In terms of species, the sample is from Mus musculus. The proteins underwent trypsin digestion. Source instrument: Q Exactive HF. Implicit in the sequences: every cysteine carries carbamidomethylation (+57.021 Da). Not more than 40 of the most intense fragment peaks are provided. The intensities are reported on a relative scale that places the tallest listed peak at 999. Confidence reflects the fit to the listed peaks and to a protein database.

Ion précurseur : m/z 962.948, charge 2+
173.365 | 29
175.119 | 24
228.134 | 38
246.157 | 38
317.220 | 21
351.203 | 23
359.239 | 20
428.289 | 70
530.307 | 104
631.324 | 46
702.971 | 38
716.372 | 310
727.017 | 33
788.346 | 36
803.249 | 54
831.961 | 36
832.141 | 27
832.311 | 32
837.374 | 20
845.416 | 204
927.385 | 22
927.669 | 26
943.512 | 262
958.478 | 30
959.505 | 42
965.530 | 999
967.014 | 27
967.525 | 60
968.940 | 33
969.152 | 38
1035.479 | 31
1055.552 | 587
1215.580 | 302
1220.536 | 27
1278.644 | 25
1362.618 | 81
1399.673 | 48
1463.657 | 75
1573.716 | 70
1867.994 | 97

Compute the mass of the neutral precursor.
With 1.00728 as the proton mass, (m/z − 1.00728) × 2 = 1923.881 Da.

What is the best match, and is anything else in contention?
FSVQTM[+15.9949]CPIEGEGNIAR
Confidence: 99%

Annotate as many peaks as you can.
175.119 y1
228.134 VQ internal
246.157 y2
359.239 y3
530.307 y5
716.372 y7
845.416 y8
1055.552 y10
1215.580 y11
1362.618 y12
1399.673 y13-CH4SO
1463.657 y13
1573.716 y14-H2O